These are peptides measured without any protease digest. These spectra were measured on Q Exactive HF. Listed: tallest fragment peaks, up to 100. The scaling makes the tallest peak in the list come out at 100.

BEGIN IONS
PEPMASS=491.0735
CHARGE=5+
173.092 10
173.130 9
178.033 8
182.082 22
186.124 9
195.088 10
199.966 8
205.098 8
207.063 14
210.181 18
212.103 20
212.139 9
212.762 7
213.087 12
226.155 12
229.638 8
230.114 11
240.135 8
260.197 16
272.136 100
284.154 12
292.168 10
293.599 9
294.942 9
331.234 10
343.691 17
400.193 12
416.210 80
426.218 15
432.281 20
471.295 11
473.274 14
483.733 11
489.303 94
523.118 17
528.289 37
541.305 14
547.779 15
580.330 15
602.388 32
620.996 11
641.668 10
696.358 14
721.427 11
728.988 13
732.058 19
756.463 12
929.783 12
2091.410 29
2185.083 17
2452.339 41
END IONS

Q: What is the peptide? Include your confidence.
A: RDQKWHDKQYKKAHLGTALK (secure, 99%)

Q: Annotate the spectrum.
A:
- 173.09: internal TA
- 212.10: internal GTA-H2O
- 230.11: internal GTA
- 260.20: y2
- 272.14: b2
- 292.17: internal YK
- 331.23: y3
- 400.19: b3
- 426.22: b6++
- 432.28: y4
- 471.30: y5-H2O
- 483.73: b7++
- 489.30: y5
- 528.29: b4
- 547.78: b8++
- 602.39: y6
- 696.36: b5-H2O

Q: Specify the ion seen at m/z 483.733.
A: Peak at m/z 483.733, assigned b7++: the first 7 residues (RDQKWHD), charge 2+.

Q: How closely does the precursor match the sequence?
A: Using the theoretical m/z of 491.0732, one obtains an error of +0.7 ppm.